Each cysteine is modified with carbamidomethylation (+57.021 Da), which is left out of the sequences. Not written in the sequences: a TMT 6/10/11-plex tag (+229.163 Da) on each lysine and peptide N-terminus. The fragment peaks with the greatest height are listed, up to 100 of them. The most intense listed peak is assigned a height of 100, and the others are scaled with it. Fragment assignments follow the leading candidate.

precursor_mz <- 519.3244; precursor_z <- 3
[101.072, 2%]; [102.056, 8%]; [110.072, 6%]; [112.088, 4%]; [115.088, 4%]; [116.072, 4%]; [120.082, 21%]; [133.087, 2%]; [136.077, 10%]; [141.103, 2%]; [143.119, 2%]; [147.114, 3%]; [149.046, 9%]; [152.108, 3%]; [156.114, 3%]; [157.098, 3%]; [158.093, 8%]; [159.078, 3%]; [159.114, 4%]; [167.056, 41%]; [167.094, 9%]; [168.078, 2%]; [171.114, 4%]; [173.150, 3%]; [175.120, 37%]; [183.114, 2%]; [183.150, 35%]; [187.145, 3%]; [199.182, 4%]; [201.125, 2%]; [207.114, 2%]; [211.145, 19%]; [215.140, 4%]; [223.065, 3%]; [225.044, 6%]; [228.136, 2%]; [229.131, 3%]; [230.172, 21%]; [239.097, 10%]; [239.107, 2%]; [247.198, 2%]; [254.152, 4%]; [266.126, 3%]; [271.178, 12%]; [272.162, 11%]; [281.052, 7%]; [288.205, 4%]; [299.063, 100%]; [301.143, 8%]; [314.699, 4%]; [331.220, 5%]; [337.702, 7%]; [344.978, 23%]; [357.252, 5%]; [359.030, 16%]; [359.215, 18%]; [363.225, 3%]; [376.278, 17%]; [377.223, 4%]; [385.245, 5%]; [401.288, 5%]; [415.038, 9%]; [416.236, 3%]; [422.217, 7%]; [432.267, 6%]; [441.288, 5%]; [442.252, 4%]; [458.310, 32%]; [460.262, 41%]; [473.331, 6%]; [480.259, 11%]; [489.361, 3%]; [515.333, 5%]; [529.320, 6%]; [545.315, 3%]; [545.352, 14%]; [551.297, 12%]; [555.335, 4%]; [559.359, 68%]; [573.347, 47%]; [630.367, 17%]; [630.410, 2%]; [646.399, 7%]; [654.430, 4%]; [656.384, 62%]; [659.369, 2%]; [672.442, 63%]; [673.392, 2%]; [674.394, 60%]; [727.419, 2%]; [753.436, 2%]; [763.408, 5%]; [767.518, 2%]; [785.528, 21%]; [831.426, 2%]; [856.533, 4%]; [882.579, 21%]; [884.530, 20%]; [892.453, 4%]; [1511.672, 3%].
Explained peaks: 175.120 -> y1; 288.205 -> y2; 401.288 -> y3; 458.310 -> y4; 559.359 -> y5; 672.442 -> y6; 785.528 -> y7; 882.579 -> y8; 359.215 -> b1; 460.262 -> b2; 573.347 -> b3; 674.394 -> b4; 884.530 -> b6; 158.093 -> y1-NH3; 271.178 -> y2-NH3; 441.288 -> y4-NH3; 654.430 -> y6-H2O; 767.518 -> y7-H2O; 442.252 -> b2-H2O; 555.335 -> b3-H2O; 656.384 -> b4-H2O; 753.436 -> b5-H2O; 331.220 -> a1; 432.267 -> a2; 545.352 -> a3; 646.399 -> a4; 856.533 -> a6; 143.119 -> internal GL-CO; 159.078 -> internal TG; 171.114 -> internal GL; 183.150 -> internal PL-CO; 187.145 -> internal TL-CO; 211.145 -> internal PL; 215.140 -> internal TL; 254.152 -> internal ITG-H2O; 272.162 -> internal ITG; 385.245 -> internal LITG; 102.056 -> imm(E); 112.088 -> imm(R-NH3); 230.172 -> intact tag
Putative peptide: ETLTPLITGLIR, probability 0.99
Formula: C68[13C]4H127N16[15N]O20
From protein: CoA transferase (H16_B1449, Q0K187)
Protein positions: 294-305
Protein's organism: Cupriavidus necator
Observed mass: 1554.951 Da
Order taken from the database: none

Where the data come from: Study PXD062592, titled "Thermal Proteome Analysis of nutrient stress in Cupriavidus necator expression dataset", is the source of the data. Species of origin: Cupriavidus necator H16. Experimental condition: strain: H16; material: cells. The protease here was trypsin. Mass spectrometer: Q Exactive. Fragment m/z values are singly charged equivalents where a charge could be assigned, and as recorded otherwise.